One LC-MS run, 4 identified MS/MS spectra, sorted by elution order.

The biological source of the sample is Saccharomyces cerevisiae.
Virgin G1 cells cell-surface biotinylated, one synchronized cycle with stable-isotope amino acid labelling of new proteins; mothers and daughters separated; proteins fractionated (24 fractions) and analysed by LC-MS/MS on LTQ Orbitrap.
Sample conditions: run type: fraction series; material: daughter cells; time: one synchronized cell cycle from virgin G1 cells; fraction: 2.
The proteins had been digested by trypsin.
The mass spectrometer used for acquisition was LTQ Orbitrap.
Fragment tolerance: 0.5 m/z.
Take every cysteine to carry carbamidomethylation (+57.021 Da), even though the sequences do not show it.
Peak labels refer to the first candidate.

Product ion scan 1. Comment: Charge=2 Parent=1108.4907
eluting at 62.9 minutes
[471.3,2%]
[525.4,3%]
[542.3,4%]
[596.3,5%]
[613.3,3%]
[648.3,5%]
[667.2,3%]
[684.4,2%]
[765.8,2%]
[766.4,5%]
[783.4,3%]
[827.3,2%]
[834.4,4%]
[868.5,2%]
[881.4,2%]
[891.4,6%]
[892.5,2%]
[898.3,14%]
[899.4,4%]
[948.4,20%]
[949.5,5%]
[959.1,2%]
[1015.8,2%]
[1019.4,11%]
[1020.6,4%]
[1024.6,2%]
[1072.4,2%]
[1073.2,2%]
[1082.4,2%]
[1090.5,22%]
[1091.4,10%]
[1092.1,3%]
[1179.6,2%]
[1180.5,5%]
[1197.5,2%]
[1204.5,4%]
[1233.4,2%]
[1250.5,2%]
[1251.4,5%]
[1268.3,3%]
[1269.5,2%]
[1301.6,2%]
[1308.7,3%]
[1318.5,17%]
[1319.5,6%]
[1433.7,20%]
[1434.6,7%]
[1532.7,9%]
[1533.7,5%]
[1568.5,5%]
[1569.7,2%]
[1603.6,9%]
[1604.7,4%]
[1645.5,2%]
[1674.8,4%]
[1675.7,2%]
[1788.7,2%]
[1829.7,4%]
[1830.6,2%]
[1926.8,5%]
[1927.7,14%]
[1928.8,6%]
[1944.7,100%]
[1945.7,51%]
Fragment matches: {"y5": 648.3, "y7": 834.4, "y8": 891.4, "y9": 948.4, "y10": 1019.4, "y11": 1090.5, "y12": 1204.5, "y13": 1318.5, "y14": 1433.7, "y15": 1532.7, "y16": 1603.6, "y17": 1674.8, "y18": 1788.7, "y20^2+": 959.1, "b6": 542.3, "b7": 613.3, "b9": 783.4, "b10": 898.3, "b13": 1197.5, "b14": 1268.3, "b18": 1568.5, "b20": 1829.7, "b21": 1944.7, "y11-H2O": 1072.4, "b6-NH3": 525.4, "b7-NH3": 596.3, "b8-NH3": 667.2, "b9-NH3": 766.4, "b10-NH3": 881.4, "b13-NH3": 1180.5, "b14-H2O": 1250.5, "b14-NH3": 1251.4, "b15-NH3": 1308.7, "b21-H2O": 1926.8, "b21-NH3": 1927.7, "y8 isotope": 892.5, "b10 isotope": 899.4, "y9 isotope": 949.5, "y10 isotope": 1020.6, "y11 isotope": 1091.4, "b14 isotope": 1269.5, "y13 isotope": 1319.5, "y14 isotope": 1434.6, "y15 isotope": 1533.7, "y16 isotope": 1604.7, "y17 isotope": 1675.7, "b20 isotope": 1830.6, "b21-NH3 isotope": 1928.8, "b21 isotope": 1945.7}
Rank 1: APMGANAAVDNNAAGGGEFNDPR
Conf.: 0.99
Mods: none
Chemical formula: C90H138N30O34S
Bonds covered: 16 of 22
Neutral mass: 2214.967 Da
Order not shown by the fragments: A1-M3, G4-A5, G17-E18, F19-N20, P22-R23

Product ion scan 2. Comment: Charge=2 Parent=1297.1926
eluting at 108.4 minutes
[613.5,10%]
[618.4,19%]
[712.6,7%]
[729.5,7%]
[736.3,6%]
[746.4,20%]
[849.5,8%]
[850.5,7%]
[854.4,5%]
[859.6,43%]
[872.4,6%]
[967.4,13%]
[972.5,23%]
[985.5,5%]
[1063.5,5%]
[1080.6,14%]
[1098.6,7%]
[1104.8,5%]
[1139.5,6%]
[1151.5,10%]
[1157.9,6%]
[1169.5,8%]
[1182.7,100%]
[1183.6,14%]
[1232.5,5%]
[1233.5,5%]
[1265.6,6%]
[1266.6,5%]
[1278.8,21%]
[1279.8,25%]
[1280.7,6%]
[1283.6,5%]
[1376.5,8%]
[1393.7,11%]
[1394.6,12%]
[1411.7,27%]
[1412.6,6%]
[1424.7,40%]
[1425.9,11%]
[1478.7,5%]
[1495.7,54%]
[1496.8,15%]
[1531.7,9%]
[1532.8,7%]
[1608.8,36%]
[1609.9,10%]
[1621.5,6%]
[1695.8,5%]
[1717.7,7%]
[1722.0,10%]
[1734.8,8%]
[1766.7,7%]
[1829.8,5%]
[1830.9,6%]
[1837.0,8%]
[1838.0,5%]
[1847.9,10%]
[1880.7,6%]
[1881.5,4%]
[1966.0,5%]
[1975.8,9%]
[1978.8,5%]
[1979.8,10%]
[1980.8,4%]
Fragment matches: {"y5": 618.4, "y6": 746.4, "y7": 859.6, "y8": 972.5, "y10": 1182.7, "y12": 1424.7, "y13": 1495.7, "y14": 1608.8, "y15": 1722.0, "y16": 1837.0, "y17": 1966.0, "b8": 872.4, "b9": 985.5, "b10": 1098.6, "b11": 1169.5, "b12": 1283.6, "b13": 1411.7, "b16": 1734.8, "b17": 1847.9, "b18": 1975.8, "y13-NH3": 1478.7, "b8-H2O": 854.4, "b9-H2O": 967.4, "b10-H2O": 1080.6, "b11-H2O": 1151.5, "b12-H2O": 1265.6, "b13-H2O": 1393.7, "b13-NH3": 1394.6, "y10 isotope": 1183.6, "b13 isotope": 1412.6, "y12 isotope": 1425.9, "y13 isotope": 1496.8, "y14 isotope": 1609.9, "y16 isotope": 1838.0}
Rank 1: IGTINEEDILANQPLLLQSIQDR
Conf.: 0.99
Mods: none
Chemical formula: C112H189N31O39
Bonds covered: 12 of 22
Neutral mass: 2592.371 Da
Order not shown by the fragments: I1-E6, P14-L15, S19-R23

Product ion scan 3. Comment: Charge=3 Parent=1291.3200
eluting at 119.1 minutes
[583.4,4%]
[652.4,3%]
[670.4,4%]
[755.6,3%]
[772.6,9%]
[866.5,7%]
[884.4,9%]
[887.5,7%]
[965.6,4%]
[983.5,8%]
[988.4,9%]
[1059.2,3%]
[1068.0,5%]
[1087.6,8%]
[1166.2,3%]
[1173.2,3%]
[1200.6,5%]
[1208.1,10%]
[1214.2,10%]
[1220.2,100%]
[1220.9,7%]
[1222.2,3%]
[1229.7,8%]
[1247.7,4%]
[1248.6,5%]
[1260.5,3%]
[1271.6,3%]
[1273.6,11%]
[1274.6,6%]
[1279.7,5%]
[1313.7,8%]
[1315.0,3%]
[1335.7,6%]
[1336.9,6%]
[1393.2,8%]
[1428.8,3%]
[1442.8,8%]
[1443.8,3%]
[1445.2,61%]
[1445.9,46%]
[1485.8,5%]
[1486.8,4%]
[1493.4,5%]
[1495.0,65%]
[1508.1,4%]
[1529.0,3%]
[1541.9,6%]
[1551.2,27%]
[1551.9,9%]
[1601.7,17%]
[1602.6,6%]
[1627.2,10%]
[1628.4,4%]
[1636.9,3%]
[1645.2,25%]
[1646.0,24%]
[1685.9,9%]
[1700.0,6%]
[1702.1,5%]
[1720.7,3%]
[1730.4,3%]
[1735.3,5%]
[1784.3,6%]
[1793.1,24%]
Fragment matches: {"y7": 772.6, "y8": 887.5, "y9": 988.4, "y10": 1087.6, "y11": 1200.6, "y12": 1313.7, "y13": 1428.8, "y26^2+": 1445.2, "y27^2+": 1495.0, "y29^2+": 1601.7, "y30^2+": 1645.2, "y32^2+": 1730.4, "y34^3+": 1220.2, "b6": 583.4, "b7": 670.4, "b9": 884.4, "b10": 983.5, "b17": 1720.7, "b22^2+": 1166.2, "b26^2+": 1393.2, "b27^2+": 1442.8, "b28^2+": 1493.4, "b32^2+": 1700.0, "b33^2+": 1735.3, "b34^2+": 1793.1, "b7-H2O": 652.4, "b9-H2O": 866.5, "y28^2+ or b29^2+": 1551.2}
Rank 1: VDPTGISTIVPMASHVDQTEHDLDILVTDQGLADLR
Conf.: 0.99
Mods: none
Chemical formula: C166H271N45O59S
Bonds covered: 18 of 35
Neutral mass: 3870.938 Da
Order not shown by the fragments: V1-D2, P3-T4, G5-I6, T8-I9, P11-D17, Q18-D22, Q30-L32, L35-R36

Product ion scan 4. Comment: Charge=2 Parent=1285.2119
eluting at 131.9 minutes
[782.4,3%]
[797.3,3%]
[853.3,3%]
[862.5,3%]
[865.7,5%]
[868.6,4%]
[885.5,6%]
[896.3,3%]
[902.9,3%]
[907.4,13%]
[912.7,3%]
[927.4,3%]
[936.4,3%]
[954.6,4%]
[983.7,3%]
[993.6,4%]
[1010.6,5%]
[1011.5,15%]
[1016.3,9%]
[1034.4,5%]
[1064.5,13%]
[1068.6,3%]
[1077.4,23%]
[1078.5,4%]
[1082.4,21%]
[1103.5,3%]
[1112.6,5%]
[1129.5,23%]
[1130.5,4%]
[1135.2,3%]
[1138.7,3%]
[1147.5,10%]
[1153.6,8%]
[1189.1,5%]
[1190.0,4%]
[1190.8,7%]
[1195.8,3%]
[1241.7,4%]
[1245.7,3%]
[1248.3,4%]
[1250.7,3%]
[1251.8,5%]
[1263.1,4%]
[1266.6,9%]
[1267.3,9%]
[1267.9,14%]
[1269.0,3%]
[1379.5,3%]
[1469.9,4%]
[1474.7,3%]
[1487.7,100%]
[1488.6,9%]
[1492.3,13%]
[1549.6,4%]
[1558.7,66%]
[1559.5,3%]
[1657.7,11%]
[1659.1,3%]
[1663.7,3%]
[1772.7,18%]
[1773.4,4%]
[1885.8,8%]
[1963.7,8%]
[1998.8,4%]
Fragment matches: {"y9": 907.4, "y11": 1077.4, "y15": 1487.7, "y16": 1558.7, "y17": 1657.7, "y18": 1772.7, "y19": 1885.8, "y20": 1998.8, "b7": 797.3, "b9": 1011.5, "b10": 1082.4, "b13": 1379.5, "b15": 1549.6, "b19": 1963.7, "b9-H2O": 993.6, "b10-H2O": 1064.5, "b14-H2O": 1474.7, "y11 isotope": 1078.5, "y15 isotope": 1488.6}
Rank 1: TQDLLLLDVAPLSLGIETAGGIMTK
Conf.: 0.90
Mods: none
Chemical formula: C114H197N27O37S
Bonds covered: 11 of 24
Neutral mass: 2568.409 Da
Order not shown by the fragments: T1-L5, P11-S13, E17-A19, G20-K25